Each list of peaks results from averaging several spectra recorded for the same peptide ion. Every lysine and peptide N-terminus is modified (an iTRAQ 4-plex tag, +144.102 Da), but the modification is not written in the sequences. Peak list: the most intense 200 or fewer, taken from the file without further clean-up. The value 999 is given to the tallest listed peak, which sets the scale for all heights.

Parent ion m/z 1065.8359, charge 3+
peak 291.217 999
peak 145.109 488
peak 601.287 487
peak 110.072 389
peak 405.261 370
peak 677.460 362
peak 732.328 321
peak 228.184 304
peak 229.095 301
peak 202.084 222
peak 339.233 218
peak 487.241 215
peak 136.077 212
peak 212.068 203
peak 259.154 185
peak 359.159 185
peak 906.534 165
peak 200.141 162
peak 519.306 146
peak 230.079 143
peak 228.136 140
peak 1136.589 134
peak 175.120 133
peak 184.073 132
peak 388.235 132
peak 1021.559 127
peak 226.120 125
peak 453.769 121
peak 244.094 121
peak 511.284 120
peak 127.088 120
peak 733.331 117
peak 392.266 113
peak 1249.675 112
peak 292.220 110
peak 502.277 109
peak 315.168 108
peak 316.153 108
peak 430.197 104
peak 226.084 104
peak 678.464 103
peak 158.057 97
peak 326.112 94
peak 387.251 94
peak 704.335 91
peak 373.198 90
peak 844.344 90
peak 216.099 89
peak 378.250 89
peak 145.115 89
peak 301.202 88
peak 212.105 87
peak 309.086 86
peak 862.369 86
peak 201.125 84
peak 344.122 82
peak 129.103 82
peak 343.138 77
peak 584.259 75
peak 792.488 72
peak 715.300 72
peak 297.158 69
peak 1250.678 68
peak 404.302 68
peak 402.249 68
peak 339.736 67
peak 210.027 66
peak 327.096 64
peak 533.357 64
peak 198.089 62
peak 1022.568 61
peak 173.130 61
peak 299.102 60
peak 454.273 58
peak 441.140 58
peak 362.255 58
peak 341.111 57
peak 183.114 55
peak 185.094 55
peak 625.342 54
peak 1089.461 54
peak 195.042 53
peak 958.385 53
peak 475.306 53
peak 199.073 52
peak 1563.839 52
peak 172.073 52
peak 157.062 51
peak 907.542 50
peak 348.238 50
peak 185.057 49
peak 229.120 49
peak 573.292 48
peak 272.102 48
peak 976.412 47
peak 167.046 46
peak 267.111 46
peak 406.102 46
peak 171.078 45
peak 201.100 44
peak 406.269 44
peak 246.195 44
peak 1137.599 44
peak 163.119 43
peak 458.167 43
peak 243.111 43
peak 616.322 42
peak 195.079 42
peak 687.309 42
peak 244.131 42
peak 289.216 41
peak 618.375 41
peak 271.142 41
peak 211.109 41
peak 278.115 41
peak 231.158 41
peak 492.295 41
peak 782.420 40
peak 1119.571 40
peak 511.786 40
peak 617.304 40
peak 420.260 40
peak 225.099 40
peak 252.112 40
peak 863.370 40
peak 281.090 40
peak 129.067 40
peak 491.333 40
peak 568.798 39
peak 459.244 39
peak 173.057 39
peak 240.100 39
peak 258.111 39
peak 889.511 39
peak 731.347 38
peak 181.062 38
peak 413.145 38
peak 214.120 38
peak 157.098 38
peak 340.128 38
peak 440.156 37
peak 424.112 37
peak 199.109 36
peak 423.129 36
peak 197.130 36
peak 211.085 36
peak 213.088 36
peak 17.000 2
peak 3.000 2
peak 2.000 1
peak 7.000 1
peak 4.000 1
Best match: NNNNMENNNDSNISNIIDDNDKNK (prob. 99%)
Chemical formula: C118[13C]9H207N40[15N]3O51S
Theoretical neutral mass: 3194.4860 Da
Intensity explained: 49%
Cleavages seen: 15 of 23
Residues whose order the peaks leave open: E6-N8, N9-I13, S14-I16
Assigned peaks: 145.109 is whole tag; 231.158 is a1; 259.154 is b1; 291.217 is y1; 292.220 is y1 isotope; 297.158 is internal SNI-H2O; 315.168 is internal SNI; 339.233 is y3^2+; 339.736 is y3^2+ isotope; 343.138 is internal NNN; 344.122 is internal NND; 373.198 is b2; 387.251 is y2-H2O; 388.235 is y2-NH3; 405.261 is y2; 406.269 is y2 isotope; 430.197 is internal DSNI; 453.769 is y5^2+; 454.273 is y5^2+ isotope; 458.167 is internal NNND; 459.244 is a3; 487.241 is b3; 502.277 is y6-H2O^2+; 511.284 is y6^2+; 511.786 is y6^2+ isotope; 568.798 is y7^2+; 573.292 is a4; 584.259 is b4-NH3; 601.287 is b4; 616.322 is internal NDKN; 617.304 is internal DNDK; 625.342 is y8^2+; 677.460 is y3; 678.464 is y3 isotope; 704.335 is a5; 715.300 is b5-NH3; 732.328 is b5; 733.331 is b5 isotope; 782.420 is y11^2+; 792.488 is y4; 844.344 is b6-NH3; 889.511 is y5-NH3; 906.534 is y5; 907.542 is y5 isotope; 958.385 is b7-NH3; 1021.559 is y6; 1022.568 is y6 isotope; 1089.461 is b8; 1119.571 is y7-NH3; 1136.589 is y7; 1137.599 is y7 isotope; 1249.675 is y8; 1250.678 is y8 isotope; 1563.839 is y11

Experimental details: The sample was prepared from Plasmodium falciparum. Fragmentation was done with HCD.